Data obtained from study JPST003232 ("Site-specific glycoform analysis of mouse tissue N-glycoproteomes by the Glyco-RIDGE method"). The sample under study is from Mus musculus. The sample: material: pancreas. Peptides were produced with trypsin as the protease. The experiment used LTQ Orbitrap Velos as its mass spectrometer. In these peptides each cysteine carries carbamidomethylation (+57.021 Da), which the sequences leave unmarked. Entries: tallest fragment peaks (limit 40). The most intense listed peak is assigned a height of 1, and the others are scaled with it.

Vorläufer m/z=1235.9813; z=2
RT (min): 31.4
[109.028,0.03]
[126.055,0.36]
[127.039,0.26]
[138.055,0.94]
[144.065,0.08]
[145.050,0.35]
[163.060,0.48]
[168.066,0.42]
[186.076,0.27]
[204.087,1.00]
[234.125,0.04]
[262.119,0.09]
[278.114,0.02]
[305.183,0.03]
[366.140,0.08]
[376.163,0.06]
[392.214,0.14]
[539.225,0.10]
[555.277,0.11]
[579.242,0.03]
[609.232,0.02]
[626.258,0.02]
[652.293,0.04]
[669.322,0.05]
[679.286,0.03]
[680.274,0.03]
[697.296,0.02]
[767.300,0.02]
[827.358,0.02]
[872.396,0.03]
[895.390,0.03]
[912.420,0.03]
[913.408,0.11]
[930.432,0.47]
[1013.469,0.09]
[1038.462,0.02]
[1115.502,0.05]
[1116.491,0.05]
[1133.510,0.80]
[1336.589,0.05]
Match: NFN(HexNAc2Hex7)YSASK 0.90
PTMs: an N-glycan of composition HexNAc2Hex7 on N3
Formula: C99H155N13O59
Monoisotopic mass: 2469.9528 Da
Error: -1.9 ppm
Bond coverage: 5 of 7
Precursor neutral mass: 2469.948 Da
Stretches of unproven order: N1-F2, S7-K8
Peak assignments: HexNAc (204.09), HexNAc fragment (138.06), Y1 (1133.51), Y0 (930.43), HexNAc-2H2O (168.07), HexNAc-H2O (186.08), y4 (392.21), y5 (555.28), b4 (539.23), b2 (262.12), HexNAc fragment (144.07), HexHexNAc (366.14), b3 (376.16), y6 (669.32), Y2 (1336.59), a2 (234.13), y6-NH3 (652.29), y3 (305.18), b6-NH3 (680.27), b6-H2O (679.29), b6 (697.30), b5-NH3 (609.23), int. NY (278.11), b7-NH3 (767.30), b5 (626.26)